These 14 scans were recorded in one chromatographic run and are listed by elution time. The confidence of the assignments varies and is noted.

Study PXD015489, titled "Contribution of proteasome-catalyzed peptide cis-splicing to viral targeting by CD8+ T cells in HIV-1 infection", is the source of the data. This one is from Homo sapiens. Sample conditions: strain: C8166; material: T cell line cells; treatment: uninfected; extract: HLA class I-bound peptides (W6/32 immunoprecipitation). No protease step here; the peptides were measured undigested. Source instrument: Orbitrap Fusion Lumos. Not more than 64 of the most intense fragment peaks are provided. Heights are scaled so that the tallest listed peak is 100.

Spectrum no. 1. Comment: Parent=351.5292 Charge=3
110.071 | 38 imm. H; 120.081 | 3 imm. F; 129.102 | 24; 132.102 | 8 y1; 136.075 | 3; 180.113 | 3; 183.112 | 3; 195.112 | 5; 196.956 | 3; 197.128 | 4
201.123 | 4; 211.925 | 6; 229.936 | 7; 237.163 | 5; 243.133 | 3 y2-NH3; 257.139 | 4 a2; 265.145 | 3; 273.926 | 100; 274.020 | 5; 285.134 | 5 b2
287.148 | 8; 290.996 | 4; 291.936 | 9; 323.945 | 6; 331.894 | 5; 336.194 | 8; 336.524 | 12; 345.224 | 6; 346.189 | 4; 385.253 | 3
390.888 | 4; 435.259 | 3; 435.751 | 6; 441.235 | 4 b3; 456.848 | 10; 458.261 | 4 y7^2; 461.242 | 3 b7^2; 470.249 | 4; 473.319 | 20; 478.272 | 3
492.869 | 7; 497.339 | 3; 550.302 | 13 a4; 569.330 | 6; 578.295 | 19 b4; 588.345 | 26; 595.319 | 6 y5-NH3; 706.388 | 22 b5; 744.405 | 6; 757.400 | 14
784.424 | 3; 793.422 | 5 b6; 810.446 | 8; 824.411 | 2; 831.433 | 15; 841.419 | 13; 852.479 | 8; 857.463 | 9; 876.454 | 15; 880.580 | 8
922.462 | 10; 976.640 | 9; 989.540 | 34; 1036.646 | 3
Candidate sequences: {"HFRHKSQL": "near certain"}

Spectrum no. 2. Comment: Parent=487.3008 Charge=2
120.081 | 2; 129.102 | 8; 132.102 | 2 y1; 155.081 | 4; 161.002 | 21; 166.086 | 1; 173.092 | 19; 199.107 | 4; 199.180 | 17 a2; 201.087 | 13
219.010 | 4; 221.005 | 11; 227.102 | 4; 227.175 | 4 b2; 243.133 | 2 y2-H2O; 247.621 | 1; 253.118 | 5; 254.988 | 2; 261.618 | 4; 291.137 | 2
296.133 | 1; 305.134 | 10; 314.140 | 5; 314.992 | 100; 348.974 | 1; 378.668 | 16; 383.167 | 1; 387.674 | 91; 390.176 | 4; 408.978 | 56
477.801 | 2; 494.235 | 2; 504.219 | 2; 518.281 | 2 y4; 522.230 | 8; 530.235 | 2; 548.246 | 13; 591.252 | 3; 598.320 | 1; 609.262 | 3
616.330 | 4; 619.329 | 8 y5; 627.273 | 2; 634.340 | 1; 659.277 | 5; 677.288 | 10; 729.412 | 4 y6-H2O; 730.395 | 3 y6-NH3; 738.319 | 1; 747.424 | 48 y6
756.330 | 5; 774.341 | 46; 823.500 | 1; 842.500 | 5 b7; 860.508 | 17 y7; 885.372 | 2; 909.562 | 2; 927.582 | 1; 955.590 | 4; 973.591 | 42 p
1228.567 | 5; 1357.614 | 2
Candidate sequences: {"LIKTKEEL": "near certain"}
Likely interfering peptide: AEPEGTHSF (2+, m/z 487.71): 166.086 = y1, 201.087 = b2, 253.118 = y2, 390.176 = y3, 548.246 = y5, 677.288 = y6, 774.341 = y7

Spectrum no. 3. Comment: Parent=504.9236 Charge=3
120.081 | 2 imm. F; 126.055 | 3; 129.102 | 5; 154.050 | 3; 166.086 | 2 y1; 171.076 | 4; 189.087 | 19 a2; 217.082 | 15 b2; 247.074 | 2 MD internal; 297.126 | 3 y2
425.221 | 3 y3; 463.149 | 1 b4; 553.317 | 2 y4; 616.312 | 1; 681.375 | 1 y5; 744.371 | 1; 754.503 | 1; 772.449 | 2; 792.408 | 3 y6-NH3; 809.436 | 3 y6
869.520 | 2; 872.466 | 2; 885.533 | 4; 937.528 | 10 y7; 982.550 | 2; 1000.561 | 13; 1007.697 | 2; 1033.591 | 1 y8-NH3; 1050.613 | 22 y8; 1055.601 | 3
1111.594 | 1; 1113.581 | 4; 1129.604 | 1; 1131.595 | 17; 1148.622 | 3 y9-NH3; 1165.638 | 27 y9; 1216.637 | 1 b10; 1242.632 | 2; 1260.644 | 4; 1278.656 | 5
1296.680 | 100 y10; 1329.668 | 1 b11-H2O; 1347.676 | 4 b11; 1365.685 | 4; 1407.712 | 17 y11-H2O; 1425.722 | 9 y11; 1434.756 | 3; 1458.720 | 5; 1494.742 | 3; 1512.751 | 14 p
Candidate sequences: {"SEMDIKQQKKMF": "near certain"}

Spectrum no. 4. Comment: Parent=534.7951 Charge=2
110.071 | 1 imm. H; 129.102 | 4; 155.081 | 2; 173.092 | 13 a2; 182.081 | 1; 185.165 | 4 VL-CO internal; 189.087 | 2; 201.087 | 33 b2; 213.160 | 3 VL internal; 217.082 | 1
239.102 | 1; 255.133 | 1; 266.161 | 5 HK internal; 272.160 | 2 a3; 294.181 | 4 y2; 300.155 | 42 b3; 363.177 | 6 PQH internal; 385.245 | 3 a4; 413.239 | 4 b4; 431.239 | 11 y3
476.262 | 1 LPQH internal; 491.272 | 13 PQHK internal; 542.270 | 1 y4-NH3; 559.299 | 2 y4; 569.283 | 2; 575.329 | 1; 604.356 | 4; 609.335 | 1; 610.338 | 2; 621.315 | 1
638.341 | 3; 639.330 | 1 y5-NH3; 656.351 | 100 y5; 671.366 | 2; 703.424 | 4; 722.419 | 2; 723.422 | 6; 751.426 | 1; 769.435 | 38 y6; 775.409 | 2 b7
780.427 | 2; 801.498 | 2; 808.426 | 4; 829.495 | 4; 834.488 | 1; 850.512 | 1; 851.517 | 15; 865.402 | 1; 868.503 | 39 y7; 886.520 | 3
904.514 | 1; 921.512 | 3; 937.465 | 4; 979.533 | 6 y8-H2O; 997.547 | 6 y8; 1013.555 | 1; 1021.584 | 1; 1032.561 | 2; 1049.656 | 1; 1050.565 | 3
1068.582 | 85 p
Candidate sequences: {"AEVLPQHKF": "near certain"}

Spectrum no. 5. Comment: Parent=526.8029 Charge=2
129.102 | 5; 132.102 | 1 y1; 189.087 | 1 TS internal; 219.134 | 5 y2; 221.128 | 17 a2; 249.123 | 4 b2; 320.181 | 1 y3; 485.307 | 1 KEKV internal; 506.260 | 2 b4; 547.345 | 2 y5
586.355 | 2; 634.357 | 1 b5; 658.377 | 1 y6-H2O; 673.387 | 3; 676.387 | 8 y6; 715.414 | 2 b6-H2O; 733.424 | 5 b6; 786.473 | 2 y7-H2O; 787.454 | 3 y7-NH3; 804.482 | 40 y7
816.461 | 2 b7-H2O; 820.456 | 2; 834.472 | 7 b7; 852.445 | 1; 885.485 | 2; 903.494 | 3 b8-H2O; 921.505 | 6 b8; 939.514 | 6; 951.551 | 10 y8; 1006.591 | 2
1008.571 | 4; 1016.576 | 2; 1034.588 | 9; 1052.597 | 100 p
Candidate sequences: {"TFKEKVTSL": "near certain"}

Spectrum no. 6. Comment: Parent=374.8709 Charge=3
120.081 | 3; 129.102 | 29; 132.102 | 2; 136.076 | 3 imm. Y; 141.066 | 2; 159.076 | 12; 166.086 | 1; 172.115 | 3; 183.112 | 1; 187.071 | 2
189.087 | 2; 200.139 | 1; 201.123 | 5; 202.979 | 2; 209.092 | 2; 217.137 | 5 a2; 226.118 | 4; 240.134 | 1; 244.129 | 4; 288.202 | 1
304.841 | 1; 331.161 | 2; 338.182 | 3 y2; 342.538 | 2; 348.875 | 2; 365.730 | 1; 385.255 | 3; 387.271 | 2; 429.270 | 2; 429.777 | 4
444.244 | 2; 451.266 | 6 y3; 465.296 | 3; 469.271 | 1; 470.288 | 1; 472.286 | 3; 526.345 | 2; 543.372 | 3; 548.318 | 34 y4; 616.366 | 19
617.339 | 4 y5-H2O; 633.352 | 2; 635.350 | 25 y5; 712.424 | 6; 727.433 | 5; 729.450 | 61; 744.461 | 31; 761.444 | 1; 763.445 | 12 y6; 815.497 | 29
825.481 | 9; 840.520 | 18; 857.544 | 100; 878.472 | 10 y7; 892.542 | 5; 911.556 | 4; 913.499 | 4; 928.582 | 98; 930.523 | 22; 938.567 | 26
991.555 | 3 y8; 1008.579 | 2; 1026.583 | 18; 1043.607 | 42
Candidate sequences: {"MLDKSPIRY": "very likely"}

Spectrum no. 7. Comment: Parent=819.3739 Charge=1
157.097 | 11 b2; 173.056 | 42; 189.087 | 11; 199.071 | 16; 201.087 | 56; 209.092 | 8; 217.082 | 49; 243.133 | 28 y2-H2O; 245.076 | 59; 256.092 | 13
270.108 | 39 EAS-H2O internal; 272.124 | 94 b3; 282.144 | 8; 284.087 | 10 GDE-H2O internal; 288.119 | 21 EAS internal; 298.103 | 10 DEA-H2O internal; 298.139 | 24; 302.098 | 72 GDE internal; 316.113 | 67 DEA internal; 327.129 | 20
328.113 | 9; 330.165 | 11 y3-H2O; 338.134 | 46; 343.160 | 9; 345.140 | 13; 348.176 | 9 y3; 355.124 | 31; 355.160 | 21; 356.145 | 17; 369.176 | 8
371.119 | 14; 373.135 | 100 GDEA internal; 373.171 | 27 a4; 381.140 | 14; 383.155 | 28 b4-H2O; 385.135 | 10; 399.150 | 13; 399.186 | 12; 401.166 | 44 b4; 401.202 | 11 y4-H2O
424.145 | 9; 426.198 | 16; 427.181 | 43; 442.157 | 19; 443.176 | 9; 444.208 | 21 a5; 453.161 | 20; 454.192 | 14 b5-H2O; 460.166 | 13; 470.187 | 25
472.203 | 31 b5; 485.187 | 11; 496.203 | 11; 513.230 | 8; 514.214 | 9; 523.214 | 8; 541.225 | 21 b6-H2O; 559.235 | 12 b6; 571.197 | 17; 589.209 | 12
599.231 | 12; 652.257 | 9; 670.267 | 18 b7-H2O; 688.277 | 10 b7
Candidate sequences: {"VGDEASEL": "near certain"}

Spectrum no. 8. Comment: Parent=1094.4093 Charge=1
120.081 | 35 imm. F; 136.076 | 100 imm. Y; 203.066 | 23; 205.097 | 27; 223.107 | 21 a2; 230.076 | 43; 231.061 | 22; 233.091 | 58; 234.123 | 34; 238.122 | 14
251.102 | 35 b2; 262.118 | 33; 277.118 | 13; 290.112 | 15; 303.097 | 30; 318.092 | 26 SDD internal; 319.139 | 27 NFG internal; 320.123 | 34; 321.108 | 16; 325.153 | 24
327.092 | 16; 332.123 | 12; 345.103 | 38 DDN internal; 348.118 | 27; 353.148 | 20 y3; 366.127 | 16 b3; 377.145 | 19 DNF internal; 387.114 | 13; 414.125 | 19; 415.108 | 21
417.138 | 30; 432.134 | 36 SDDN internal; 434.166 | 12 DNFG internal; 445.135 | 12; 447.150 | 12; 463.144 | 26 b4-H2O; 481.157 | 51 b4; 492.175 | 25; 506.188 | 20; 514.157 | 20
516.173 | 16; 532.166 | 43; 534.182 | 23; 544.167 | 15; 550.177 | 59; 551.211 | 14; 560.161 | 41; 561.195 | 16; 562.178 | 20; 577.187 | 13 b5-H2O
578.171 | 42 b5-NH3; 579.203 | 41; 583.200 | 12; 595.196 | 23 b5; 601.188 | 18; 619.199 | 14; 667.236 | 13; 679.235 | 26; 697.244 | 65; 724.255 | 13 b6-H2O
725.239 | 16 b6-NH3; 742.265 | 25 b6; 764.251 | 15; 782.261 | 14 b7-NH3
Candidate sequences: {"YSDDNFGNY": "near certain"}

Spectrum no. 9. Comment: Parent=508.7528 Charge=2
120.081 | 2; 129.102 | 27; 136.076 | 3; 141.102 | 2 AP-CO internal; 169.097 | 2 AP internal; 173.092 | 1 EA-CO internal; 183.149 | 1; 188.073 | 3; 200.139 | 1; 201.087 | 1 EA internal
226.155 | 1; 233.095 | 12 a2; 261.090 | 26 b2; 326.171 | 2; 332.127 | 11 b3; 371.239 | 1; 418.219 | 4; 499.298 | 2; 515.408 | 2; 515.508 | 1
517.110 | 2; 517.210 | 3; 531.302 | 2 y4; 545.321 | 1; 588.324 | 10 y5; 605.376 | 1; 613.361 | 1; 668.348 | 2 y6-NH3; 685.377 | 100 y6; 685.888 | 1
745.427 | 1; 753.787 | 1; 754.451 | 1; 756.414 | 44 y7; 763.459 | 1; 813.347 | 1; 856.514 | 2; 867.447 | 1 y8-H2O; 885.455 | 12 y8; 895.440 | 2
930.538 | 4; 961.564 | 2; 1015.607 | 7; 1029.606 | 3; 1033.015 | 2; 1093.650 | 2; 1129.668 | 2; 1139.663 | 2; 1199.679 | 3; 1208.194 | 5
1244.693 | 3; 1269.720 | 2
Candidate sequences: {"MEAPGRGLW": "toss-up", "EMAPGRGLW": "long shot"}
The peaks leave doubt about the order of one residue pair.

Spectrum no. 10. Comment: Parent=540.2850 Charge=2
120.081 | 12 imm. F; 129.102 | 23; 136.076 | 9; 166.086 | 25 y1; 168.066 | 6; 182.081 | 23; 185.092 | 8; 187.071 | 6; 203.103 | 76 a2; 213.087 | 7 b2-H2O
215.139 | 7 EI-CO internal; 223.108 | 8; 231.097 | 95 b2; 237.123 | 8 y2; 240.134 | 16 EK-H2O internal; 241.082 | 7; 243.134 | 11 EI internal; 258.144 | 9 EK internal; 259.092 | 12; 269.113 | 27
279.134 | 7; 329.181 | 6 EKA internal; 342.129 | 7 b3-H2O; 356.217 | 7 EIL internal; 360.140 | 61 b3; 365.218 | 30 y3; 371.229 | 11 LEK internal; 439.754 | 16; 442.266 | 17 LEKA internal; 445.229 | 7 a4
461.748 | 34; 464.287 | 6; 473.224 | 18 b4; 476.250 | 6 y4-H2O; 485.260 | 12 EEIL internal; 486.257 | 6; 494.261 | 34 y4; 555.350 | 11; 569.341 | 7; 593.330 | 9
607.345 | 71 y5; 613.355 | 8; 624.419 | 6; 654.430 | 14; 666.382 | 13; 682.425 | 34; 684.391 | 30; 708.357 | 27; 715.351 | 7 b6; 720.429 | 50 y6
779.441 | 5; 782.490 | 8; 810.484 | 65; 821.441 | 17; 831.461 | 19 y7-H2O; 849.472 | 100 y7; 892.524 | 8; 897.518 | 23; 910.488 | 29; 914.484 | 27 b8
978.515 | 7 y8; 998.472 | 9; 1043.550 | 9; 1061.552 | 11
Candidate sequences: {"TEEILEKAF": "near certain"}
Likely interfering peptide: EEIDEKIGF (2+, m/z 540.27): 223.108 = y2, 259.092 = b2, 464.287 = y4, 593.330 = y5, 708.357 = y6, 821.441 = y7

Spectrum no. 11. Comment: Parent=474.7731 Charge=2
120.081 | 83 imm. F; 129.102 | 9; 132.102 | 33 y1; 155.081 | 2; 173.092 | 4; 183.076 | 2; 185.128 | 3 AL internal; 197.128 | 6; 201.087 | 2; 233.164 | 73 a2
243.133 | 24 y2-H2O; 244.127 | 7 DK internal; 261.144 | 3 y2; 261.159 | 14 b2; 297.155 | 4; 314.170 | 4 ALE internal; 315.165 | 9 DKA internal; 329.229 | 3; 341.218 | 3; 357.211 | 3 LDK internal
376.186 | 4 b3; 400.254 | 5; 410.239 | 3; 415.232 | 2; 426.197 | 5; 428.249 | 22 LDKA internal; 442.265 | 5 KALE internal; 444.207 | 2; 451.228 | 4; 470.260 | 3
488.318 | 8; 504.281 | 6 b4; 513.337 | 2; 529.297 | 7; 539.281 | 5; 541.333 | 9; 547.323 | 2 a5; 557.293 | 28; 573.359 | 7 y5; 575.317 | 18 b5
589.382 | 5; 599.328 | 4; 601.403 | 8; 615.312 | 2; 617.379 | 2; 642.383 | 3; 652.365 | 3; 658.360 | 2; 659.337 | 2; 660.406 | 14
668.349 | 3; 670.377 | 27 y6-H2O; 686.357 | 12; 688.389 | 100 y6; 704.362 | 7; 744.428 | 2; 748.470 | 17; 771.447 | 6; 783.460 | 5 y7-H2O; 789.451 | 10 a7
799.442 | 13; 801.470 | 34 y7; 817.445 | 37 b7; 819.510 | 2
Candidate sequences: {"FLDKALEL": "near certain"}

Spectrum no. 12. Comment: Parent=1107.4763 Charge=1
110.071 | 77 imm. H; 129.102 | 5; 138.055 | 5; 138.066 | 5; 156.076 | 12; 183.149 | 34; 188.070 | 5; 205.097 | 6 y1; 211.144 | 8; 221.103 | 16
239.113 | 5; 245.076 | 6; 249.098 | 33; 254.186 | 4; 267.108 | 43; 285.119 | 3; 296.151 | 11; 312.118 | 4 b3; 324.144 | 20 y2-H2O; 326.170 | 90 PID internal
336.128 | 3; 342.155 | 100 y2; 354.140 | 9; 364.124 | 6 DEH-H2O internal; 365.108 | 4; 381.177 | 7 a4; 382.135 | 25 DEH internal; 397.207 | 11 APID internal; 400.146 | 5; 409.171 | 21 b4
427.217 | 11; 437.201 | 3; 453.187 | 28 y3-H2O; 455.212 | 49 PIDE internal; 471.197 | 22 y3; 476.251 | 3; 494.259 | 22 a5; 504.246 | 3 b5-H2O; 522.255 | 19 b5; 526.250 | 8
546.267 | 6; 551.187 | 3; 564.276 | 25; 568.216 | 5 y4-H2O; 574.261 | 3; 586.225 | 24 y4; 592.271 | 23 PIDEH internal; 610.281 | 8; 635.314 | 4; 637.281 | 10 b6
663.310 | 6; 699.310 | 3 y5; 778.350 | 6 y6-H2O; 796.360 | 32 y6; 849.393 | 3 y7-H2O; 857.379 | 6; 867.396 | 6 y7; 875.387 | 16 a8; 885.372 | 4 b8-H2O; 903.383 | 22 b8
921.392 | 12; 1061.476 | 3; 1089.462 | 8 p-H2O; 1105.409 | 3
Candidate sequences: {"[Gln->pyro-Glu]-QEAPIDEHW": "near certain"}

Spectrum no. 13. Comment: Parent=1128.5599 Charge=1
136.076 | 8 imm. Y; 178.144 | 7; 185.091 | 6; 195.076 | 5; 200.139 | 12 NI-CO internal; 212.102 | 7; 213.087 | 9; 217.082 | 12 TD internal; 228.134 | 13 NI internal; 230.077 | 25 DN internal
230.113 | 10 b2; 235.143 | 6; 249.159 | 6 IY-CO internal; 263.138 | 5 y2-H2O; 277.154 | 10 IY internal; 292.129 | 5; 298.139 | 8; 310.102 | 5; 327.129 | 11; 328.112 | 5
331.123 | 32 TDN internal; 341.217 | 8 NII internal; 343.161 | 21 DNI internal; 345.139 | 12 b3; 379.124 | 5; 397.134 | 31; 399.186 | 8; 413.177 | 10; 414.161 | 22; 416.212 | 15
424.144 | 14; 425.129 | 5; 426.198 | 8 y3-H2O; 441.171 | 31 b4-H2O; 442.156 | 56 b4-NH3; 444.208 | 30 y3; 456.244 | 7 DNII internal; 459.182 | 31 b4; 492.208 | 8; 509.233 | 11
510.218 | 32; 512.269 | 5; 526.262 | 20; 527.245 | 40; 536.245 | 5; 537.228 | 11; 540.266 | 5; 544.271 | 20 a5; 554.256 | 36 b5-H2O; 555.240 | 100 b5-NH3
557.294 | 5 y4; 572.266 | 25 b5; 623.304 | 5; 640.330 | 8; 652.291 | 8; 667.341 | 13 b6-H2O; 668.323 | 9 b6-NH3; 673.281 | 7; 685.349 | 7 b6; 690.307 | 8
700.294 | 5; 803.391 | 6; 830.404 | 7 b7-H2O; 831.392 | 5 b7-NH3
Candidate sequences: {"QTDNIIYVY": "near certain"}

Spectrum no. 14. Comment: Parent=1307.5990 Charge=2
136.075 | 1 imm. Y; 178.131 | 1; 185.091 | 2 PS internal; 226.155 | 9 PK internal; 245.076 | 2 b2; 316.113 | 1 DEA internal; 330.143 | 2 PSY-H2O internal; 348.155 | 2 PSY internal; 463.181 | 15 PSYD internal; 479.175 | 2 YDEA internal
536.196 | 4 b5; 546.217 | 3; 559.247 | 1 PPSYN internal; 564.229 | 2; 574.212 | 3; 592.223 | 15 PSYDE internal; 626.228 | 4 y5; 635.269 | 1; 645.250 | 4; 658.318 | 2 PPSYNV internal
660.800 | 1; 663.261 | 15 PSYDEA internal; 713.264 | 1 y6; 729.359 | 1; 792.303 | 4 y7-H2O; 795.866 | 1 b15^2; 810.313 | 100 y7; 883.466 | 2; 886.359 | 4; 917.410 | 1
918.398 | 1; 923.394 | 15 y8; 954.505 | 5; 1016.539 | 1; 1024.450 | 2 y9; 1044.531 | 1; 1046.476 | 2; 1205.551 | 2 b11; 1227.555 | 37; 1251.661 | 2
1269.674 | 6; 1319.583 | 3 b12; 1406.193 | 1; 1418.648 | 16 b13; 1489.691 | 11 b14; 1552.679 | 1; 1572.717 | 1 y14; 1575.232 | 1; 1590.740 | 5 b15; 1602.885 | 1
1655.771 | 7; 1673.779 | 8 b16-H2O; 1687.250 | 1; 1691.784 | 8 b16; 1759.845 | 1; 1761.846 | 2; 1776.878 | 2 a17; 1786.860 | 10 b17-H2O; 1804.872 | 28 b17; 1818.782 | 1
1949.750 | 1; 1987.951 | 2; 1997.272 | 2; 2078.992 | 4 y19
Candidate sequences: {"DESGFPKPPSYNVATTLPSYDEAE": "near certain"}